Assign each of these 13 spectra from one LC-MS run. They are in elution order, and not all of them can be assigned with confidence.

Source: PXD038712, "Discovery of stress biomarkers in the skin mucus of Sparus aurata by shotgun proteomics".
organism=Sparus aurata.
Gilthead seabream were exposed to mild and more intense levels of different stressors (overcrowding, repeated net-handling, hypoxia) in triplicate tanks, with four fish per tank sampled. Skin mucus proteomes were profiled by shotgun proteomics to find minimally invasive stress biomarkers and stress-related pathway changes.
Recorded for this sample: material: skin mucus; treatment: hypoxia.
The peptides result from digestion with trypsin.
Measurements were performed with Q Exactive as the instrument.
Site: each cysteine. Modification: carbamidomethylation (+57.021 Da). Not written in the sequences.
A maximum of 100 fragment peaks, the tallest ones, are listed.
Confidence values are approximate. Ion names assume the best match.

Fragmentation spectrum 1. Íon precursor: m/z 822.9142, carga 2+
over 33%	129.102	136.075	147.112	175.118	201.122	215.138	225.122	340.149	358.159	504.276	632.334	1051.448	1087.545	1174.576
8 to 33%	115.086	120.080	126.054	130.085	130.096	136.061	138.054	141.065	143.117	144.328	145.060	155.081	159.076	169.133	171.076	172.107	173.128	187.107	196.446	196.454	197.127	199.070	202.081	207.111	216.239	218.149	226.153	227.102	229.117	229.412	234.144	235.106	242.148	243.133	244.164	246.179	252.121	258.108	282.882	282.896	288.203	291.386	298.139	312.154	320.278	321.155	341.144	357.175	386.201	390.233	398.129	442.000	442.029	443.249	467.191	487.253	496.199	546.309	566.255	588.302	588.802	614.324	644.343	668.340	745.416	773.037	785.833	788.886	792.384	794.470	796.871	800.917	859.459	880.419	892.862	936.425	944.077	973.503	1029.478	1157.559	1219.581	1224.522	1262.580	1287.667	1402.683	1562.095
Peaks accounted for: [(129.102, "y1-H2O+"), (130.085, "y1-NH3+"), (147.112, "y1+"), (215.138, "a2+"), (225.122, "b2-H2O+"), (243.133, "b2+"), (246.179, "y2+"), (340.149, "b3-H2O+"), (358.159, "b3+"), (390.233, "y4+"), (487.253, "y9++"), (504.276, "y5+"), (614.324, "y6-H2O+"), (632.334, "y6+"), (745.416, "y7+"), (859.459, "y8+"), (973.503, "y9+"), (1087.545, "y10+"), (1157.559, "y11-NH3+"), (1174.576, "y11+"), (1287.667, "y12+"), (1402.683, "y13+")]
Proposed peptide: ELDLSNNNLQNSGVK
ID confidence: almost certain
Calculated mass: 1643.8115 Da
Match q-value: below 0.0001
Protein match: SPRY-associated domain-containing protein (A0A671YSC8)

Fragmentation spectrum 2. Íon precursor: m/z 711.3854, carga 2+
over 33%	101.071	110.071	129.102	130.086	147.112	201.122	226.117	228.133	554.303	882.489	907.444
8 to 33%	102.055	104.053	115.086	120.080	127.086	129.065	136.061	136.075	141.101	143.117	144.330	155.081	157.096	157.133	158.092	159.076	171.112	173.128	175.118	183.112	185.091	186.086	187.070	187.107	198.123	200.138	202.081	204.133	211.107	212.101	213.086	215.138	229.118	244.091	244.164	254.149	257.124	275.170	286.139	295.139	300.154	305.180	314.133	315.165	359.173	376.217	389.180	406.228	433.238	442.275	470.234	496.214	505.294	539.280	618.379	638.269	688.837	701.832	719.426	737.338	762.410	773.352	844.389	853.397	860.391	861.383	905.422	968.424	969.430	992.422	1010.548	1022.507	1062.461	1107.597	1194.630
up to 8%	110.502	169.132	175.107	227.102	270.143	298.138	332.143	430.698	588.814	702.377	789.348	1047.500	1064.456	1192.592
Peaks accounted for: [(101.071, "Q immonium"), (129.102, "y1-H2O+"), (130.086, "y1-NH3+"), (136.075, "Y immonium"), (147.112, "y1+"), (187.107, "y2-NH3+"), (200.138, "a2+"), (204.133, "y2+"), (211.107, "b2-NH3+"), (228.133, "b2+"), (298.138, "b3-NH3+"), (305.180, "y3+"), (315.165, "b3+"), (389.180, "int PQY"), (406.228, "y4+"), (433.238, "y8-NH3++"), (505.294, "y5+"), (554.303, "y10++"), (588.814, "y11-H2O++"), (618.379, "y6+"), (702.377, "parent-H2O++"), (719.426, "y7+"), (882.489, "y8+"), (1010.548, "y9+"), (1107.597, "y10+"), (1194.630, "y11+")]
Proposed peptide: LNSPQYTLVTTGK
ID confidence: almost certain
Calculated mass: 1420.7562 Da
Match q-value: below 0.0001
Protein match: Apolipoprotein B (APOB, A0A671VIR8)

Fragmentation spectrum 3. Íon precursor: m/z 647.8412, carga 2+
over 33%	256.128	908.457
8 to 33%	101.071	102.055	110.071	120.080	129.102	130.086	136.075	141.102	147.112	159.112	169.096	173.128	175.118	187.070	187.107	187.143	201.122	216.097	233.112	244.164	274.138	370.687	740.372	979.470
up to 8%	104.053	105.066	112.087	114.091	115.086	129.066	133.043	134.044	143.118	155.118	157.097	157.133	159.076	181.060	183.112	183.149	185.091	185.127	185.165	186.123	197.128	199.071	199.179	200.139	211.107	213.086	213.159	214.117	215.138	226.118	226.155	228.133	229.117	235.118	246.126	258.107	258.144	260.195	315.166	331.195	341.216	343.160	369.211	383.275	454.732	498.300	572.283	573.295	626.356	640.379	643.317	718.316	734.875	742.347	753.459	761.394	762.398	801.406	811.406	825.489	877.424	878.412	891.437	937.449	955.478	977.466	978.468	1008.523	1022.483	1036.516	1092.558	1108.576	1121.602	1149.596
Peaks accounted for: [(112.087, "R-NH3 immonium"), (136.075, "Y immonium"), (159.112, "a2+"), (169.096, "b2-H2O+"), (175.118, "y1+"), (187.107, "b2+"), (256.128, "b3-H2O+"), (274.138, "b3+"), (369.211, "b4-H2O+"), (370.687, "y6++"), (454.732, "y8++"), (572.283, "y4+"), (643.317, "y5+"), (740.372, "y6+"), (811.406, "y7+"), (891.437, "y8-NH3+"), (908.457, "y8+"), (1108.576, "y10+")]
Proposed peptide: SVSIPAPAYYAR
ID confidence: almost certain
Calculated mass: 1293.6717 Da
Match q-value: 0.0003

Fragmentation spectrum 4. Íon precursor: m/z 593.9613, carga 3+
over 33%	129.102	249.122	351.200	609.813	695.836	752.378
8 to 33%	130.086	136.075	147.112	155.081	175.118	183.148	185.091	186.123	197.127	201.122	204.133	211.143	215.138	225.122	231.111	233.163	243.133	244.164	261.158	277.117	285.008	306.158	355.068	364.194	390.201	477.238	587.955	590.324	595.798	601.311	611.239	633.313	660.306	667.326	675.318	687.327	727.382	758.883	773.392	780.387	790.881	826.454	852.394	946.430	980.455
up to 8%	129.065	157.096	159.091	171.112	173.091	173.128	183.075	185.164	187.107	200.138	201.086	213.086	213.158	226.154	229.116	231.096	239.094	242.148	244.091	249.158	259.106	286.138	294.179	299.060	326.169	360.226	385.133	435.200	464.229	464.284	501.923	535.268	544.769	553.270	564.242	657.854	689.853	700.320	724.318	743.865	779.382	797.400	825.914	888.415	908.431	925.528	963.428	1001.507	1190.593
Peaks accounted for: [(175.118, "y1+"), (249.122, "a2+"), (259.106, "b2-H2O+"), (277.117, "b2+"), (286.138, "int LGD"), (306.158, "y2+"), (390.201, "b3+"), (435.200, "y3+"), (464.229, "y11+++"), (501.923, "y12+++"), (553.270, "y8++"), (564.242, "y4+"), (587.955, "parent-H2O+++"), (609.813, "y9++"), (667.326, "y10++"), (687.327, "y11-NH3++"), (695.836, "y11++"), (743.865, "y12-NH3++"), (752.378, "y12++"), (825.914, "y13++")]
Proposed peptide: EFLGDLQRKEEEMR
ID confidence: almost certain
Calculated mass: 1778.8621 Da
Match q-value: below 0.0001
Protein match: Septin (SEPTIN8, A0A671YAC4)

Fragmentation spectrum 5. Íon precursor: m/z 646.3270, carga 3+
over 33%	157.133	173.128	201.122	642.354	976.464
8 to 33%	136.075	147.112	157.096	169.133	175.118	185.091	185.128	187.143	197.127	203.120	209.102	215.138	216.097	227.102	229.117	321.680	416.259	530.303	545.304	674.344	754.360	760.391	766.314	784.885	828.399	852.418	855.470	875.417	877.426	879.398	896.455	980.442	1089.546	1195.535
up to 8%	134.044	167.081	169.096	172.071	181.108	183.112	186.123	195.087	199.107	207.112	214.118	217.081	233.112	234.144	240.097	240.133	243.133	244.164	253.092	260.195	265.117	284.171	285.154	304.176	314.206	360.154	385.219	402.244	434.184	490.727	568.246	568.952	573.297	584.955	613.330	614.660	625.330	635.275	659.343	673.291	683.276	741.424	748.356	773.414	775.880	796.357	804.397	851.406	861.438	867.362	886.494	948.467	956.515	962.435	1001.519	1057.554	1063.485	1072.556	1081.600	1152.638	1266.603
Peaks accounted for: [(147.112, "y1+"), (157.133, "a2+"), (185.128, "b2+"), (284.171, "y2+"), (385.219, "y3+"), (573.297, "y5+"), (584.955, "y16+++"), (613.330, "b6+"), (674.344, "y6+"), (773.414, "y7+"), (775.880, "y14-H2O++"), (784.885, "y14++"), (828.399, "y15++"), (886.494, "y8+"), (1001.519, "y9+"), (1072.556, "y10+")]
Proposed peptide: AIPSPFDHADLVTSTTHK
ID confidence: highly likely
Calculated mass: 1935.9690 Da
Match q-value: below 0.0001
Protein match: Serine hydroxymethyltransferase (SHMT2, A0A671XUY7)
Looks chimeric with: SLITDTEQNLR (2+, m/z 645.34): y1+ 175.118, b2+ 201.122, b3+ 314.206, y3+ 402.244, y4+ 530.303, y5+ 659.343, y6+ 760.391, y7+ 875.417, y8+ 976.464, y9+ 1089.546

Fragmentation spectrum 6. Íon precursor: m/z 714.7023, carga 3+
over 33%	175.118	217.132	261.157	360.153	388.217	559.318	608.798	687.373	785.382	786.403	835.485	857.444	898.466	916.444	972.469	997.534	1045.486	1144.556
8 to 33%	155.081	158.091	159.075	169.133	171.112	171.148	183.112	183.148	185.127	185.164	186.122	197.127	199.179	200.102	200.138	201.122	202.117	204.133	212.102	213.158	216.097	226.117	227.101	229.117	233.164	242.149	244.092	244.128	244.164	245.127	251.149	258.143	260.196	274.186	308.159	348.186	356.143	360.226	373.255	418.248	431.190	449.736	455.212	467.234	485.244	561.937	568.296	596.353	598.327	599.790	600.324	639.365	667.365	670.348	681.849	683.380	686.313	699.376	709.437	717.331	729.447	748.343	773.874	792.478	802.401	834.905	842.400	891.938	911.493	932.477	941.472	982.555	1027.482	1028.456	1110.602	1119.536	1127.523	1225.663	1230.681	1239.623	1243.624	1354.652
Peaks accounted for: [(233.164, "a2+"), (261.157, "b2+"), (360.226, "b3+"), (388.217, "y4+"), (596.353, "b5+"), (709.437, "b6+"), (717.331, "y15++"), (773.874, "y16++"), (842.400, "y17++"), (891.938, "y18++"), (941.472, "y19++")]
Proposed peptide: FLVVHLGGTSREGGQSEPGSK
ID confidence: highly likely
Calculated mass: 2141.0865 Da
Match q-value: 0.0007
Protein match: Scinderin like a (scinla, A0A671V506)
Looks chimeric with: MAKPEEVLVVENDQGEVVR (3+, m/z 714.37): y1+ 175.118, y2+ 274.186, y3+ 373.255, y5+ 559.318, b6+ 686.313, y6+ 687.373, b7+ 785.382, y7+ 802.401, b8+ 898.466, y8+ 916.444, b9+ 997.534, y9+ 1045.486, y10+ 1144.556, y11+ 1243.624

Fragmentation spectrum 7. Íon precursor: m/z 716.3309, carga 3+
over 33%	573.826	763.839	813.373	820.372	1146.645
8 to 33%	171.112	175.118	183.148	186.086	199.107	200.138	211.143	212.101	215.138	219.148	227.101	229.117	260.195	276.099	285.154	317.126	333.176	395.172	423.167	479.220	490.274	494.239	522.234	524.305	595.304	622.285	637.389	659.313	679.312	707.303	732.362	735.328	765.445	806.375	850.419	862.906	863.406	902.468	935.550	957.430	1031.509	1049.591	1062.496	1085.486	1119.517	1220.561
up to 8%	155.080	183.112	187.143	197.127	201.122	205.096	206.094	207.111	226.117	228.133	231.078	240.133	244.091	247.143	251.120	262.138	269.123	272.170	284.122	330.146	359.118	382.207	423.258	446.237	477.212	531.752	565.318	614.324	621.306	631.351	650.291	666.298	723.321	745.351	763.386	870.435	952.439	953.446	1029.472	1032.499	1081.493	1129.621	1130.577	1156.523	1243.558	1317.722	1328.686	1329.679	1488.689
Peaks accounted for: [(175.118, "y1+"), (226.117, "int GPA"), (276.099, "b3+"), (284.122, "int GPE"), (395.172, "a4+"), (423.167, "b4+"), (479.220, "y8++"), (494.239, "a5+"), (522.234, "b5+"), (621.306, "b6+"), (622.285, "y12++"), (666.298, "y5+"), (723.321, "y6+"), (735.328, "y14++"), (763.839, "y15++"), (813.373, "y16++"), (820.372, "y7+"), (862.906, "y17++"), (863.406, "y17++ isotope"), (957.430, "y8+"), (1085.486, "y10+"), (1119.517, "b12+"), (1156.523, "y11+"), (1243.558, "y12+")]
Proposed peptide: SGMFVVGPESAGAHPGPACYR
ID confidence: almost certain
Calculated mass: 2145.9724 Da
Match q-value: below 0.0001
Protein match: 5-oxoprolinase, ATP-hydrolysing (OPLAH, A0A671WEW8)
Looks chimeric with: IGNPNGLQITYLK (2+, m/z 715.90): b2+ 171.112, y2+ 260.195, b3+ 285.154, b4+ 382.207, y3+ 423.258, y4+ 524.305, y5+ 637.389, y6+ 765.445, y8+ 935.550, y9+ 1049.591, y10+ 1146.645

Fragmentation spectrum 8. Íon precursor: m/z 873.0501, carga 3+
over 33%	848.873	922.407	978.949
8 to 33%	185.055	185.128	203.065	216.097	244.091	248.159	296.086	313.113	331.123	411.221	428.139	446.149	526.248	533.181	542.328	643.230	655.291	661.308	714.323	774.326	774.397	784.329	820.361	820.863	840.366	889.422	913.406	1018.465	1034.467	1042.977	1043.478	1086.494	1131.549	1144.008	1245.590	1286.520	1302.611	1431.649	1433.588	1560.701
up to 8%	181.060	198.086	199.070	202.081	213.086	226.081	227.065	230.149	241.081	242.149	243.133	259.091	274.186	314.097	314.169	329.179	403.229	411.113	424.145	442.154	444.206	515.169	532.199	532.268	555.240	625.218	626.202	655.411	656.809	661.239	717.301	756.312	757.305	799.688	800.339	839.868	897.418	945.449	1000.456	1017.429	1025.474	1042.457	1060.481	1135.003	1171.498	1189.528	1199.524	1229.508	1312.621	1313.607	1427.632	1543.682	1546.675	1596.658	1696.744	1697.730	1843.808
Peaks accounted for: [(185.055, "b2-H2O+"), (198.086, "int SQ-H2O"), (203.065, "b2+"), (213.086, "int PD"), (216.097, "int SQ"), (230.149, "y2-H2O+"), (241.081, "int EE-H2O"), (242.149, "int QL"), (243.133, "int IE"), (244.091, "int QD"), (248.159, "y2+"), (259.091, "int EE"), (313.113, "b3-H2O+"), (314.097, "b3-NH3+"), (329.179, "int SQL"), (331.123, "b3+"), (411.221, "y3+"), (428.139, "b4-H2O+"), (444.206, "int DSQL"), (446.149, "b4+"), (515.169, "b5-H2O+"), (526.248, "y4+"), (533.181, "b5+"), (643.230, "b6-H2O+"), (655.291, "y5+"), (656.809, "y10++"), (661.239, "b6+"), (714.323, "y11++"), (756.312, "b7-H2O+"), (774.326, "b7+"), (784.329, "y6+"), (820.361, "y13++"), (820.863, "y13++ isotope"), (839.868, "y14-H2O++"), (840.366, "y14-NH3++"), (848.873, "y14++"), (897.418, "y7+"), (913.406, "y15-H2O++"), (922.407, "y15++"), (978.949, "y16++"), (1025.474, "y8+"), (1034.467, "y17-NH3++"), (1042.977, "y17++"), (1043.478, "y17++ isotope"), (1086.494, "y18++"), (1135.003, "y19-H2O++"), (1144.008, "y19++"), (1199.524, "y20-NH3++"), (1312.621, "y10+"), (1427.632, "y11+"), (1696.744, "y14+"), (1843.808, "y15+")]
Proposed peptide: DSQDSQLFGPDDRMQIEEDYTK
ID confidence: almost certain
Calculated mass: 2616.1286 Da
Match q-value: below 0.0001
Protein match: Plectin b (LOC115567390, A0A671WSJ2)

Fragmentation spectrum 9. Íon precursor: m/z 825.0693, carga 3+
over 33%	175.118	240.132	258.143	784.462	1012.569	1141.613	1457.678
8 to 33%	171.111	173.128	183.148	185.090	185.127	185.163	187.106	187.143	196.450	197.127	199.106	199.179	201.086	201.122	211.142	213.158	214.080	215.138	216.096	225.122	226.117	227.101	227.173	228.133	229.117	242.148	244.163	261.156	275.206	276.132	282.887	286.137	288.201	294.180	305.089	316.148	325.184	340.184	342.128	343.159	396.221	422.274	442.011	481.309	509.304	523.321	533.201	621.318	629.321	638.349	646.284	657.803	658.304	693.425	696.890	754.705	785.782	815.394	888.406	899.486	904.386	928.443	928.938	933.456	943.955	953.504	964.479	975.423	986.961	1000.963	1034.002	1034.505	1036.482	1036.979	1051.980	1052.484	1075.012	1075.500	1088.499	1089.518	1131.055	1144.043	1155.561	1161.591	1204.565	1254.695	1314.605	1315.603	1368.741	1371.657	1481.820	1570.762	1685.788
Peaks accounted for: [(240.132, "b3-H2O+"), (258.143, "b3+"), (275.206, "y2+"), (422.274, "y3+"), (523.321, "y4+"), (693.425, "y6+"), (953.504, "y8+"), (1051.980, "y19++"), (1052.484, "y19++ isotope"), (1155.561, "y10+"), (1457.678, "y13+"), (1570.762, "y14+"), (1685.788, "y15+")]
Proposed peptide: GSLLGCSIDISNTSDMEAVTFKK
ID confidence: almost certain
Calculated mass: 2472.1876 Da
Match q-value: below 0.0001

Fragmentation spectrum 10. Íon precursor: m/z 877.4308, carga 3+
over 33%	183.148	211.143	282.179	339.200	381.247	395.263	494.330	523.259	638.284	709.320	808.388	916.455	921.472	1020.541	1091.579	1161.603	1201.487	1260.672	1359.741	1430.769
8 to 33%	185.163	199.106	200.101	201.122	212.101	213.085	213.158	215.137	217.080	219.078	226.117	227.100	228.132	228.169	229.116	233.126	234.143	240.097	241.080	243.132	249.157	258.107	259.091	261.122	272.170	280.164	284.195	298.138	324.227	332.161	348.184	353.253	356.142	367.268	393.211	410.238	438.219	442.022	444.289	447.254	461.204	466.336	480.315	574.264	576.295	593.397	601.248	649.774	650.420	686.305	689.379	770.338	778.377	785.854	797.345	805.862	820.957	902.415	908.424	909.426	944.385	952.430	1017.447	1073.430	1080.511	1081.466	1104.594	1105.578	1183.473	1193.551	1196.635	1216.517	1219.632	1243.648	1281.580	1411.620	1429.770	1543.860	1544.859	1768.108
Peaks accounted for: [(284.195, "int AVL"), (339.200, "int QPL"), (410.238, "int PLQA"), (523.259, "y4+"), (601.248, "b11++"), (638.284, "y5+"), (649.774, "b12++"), (686.305, "b7+"), (709.320, "y6+"), (770.338, "b14++"), (805.862, "b15++"), (808.388, "y7+"), (921.472, "y8+"), (944.385, "b9+"), (1020.541, "y9+"), (1073.430, "b10+"), (1091.579, "y10+"), (1183.473, "b11-H2O+"), (1201.487, "b11+"), (1219.632, "y11+"), (1411.620, "b13+"), (1429.770, "y13+")]
Proposed peptide: KGAGDQEEEEQPLQAVLVADSFNR
ID confidence: almost certain
Calculated mass: 2629.2620 Da
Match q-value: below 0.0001
Protein match: Translation initiation factor eIF2B subunit epsilon (EIF2B5, A0A671Y6H5)
Looks chimeric with: LPLAVVGSNTIIEVNSK (2+, m/z 877.51): b2+ 211.143, y2+ 234.143, b3+ 324.227, y3+ 348.184, b4+ 395.263, y4+ 447.254, b5+ 494.330, y5+ 576.295, b6+ 593.397, b7+ 650.420, y6+ 689.379, y11+ 1161.603, y12+ 1260.672, y13+ 1359.741, y14+ 1430.769, y15+ 1543.860

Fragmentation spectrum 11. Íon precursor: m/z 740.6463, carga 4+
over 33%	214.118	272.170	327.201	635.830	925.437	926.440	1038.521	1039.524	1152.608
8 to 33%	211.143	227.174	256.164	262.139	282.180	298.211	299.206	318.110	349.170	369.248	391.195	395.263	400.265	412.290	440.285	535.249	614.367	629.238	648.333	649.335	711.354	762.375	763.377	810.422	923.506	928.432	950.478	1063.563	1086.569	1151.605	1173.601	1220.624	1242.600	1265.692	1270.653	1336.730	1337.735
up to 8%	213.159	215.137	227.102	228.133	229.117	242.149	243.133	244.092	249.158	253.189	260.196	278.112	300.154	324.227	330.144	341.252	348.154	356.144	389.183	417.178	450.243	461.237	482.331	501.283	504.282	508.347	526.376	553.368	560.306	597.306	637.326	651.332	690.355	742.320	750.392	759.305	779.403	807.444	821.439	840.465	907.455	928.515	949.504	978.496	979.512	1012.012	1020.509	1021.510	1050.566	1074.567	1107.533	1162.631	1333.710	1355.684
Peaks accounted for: [(272.170, "y2+"), (300.154, "int ADL"), (324.227, "int LLP"), (356.144, "int PEE"), (501.283, "b4+"), (614.367, "b5+"), (629.238, "int PEESAD"), (807.444, "y7+"), (840.465, "b7+"), (1038.521, "b9-H2O+"), (1050.566, "y10+"), (1173.601, "y22++"), (1242.600, "b11+"), (1355.684, "b12+")]
Proposed peptide: KQMLLPEESADLLLEAQAATGHIIDPR
ID confidence: highly likely
Calculated mass: 2958.5485 Da
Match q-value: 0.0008
Protein match: Desmoplakin b (LOC115591463, A0A671W225)

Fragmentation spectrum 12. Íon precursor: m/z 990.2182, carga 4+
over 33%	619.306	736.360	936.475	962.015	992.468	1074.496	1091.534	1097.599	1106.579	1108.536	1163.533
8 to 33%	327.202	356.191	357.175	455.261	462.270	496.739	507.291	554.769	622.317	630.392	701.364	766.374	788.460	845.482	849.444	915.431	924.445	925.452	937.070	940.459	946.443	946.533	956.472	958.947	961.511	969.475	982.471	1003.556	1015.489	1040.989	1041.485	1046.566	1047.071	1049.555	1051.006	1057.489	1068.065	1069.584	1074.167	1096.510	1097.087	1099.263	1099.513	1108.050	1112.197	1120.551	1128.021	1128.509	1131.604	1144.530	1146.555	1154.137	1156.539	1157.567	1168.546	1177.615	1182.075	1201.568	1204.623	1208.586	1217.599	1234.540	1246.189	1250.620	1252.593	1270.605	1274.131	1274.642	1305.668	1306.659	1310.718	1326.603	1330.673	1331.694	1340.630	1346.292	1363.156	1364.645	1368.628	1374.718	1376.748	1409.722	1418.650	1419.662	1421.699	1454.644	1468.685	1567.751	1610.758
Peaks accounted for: [(1040.989, "y18++"), (1041.485, "y18++ isotope"), (1128.021, "y20++"), (1163.533, "y21++"), (1234.540, "b12+"), (1270.605, "y23++"), (1418.650, "b14+"), (1419.662, "b14+ isotope")]
Proposed peptide: DRGQTGEAANSFLATLASSSSEEMEAELLERVESSQK
ID confidence: about even

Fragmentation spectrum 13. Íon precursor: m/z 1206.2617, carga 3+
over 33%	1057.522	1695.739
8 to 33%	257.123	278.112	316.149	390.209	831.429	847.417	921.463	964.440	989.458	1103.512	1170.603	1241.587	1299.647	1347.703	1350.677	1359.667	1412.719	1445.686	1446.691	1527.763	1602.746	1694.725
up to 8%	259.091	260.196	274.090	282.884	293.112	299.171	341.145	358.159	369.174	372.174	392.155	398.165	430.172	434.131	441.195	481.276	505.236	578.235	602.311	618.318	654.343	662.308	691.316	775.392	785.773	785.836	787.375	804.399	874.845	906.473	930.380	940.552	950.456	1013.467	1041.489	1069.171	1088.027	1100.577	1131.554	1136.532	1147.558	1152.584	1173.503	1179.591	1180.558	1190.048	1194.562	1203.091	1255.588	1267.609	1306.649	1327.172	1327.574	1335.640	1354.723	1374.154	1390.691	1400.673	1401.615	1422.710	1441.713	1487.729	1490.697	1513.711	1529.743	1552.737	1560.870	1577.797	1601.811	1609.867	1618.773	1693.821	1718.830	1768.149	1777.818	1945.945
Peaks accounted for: [(278.112, "b2+"), (341.145, "int PEN"), (358.159, "int EID"), (372.174, "int EEI"), (390.209, "y4+"), (392.155, "b3+"), (505.236, "y5+"), (578.235, "b4+"), (618.318, "y6+"), (654.343, "int PKDEAL"), (691.316, "b5+"), (787.375, "b6-NH3+"), (804.399, "b6+"), (831.429, "y8+"), (964.440, "b7+"), (1057.522, "y10+"), (1152.584, "y11-H2O+"), (1170.603, "y11+"), (1299.647, "y12+"), (1327.172, "y24++"), (1412.719, "y13+"), (1527.763, "y14+"), (1718.830, "b14+")]
Proposed peptide: NYNWLLCPKDEALTEEIDIELPENVIDGSAR
ID confidence: highly likely
Calculated mass: 3615.7403 Da
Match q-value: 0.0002